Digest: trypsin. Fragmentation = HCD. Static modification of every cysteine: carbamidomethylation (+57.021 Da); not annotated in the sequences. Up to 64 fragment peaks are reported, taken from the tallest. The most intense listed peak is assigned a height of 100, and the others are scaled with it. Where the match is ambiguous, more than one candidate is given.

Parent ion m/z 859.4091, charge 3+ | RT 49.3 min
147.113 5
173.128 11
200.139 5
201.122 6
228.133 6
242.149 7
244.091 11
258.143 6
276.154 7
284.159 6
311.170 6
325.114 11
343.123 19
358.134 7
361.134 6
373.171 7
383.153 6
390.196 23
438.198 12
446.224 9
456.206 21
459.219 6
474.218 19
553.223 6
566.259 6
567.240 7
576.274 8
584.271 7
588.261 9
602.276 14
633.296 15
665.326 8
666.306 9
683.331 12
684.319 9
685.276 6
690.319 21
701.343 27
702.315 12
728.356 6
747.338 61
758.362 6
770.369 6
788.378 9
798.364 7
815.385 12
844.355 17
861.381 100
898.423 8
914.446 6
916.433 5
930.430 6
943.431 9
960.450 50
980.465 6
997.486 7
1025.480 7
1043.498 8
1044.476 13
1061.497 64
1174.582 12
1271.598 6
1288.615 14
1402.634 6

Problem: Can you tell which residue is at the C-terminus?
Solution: K (lysine).

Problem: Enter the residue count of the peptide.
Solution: 25 amino acid residues.

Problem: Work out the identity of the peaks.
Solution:
m/z 147.113: y1
m/z 173.128: int. TV-CO
m/z 200.139: int. QV-CO
m/z 201.122: int. TV
m/z 228.133: int. QV
m/z 242.149: int. LQ
m/z 244.091: int. NE
m/z 258.143: y2-H2O
m/z 276.154: y2
m/z 343.123: b4-H2O
m/z 358.134: int. NEN
m/z 361.134: b4
m/z 373.171: y3-NH3
m/z 390.196: y3
m/z 446.224: a5
m/z 456.206: b5-H2O
m/z 474.218: b5
m/z 576.274: y4
m/z 584.271: b6-H2O
m/z 602.276: b6
m/z 633.296: y5
m/z 683.331: b7-H2O
m/z 684.319: b7-NH3
m/z 690.319: y6
m/z 701.343: b7
m/z 747.338: y7
m/z 770.369: b8-H2O
m/z 788.378: b8
m/z 844.355: y8-NH3
m/z 861.381: y8
m/z 943.431: y9-NH3
m/z 960.450: y9
m/z 1044.476: y10-NH3
m/z 1061.497: y10
m/z 1174.582: y11
m/z 1288.615: precursor++
m/z 1402.634: b14

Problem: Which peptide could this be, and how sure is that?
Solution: GDSTLQVSSGLNENLTVNGGGWNEK, 0.99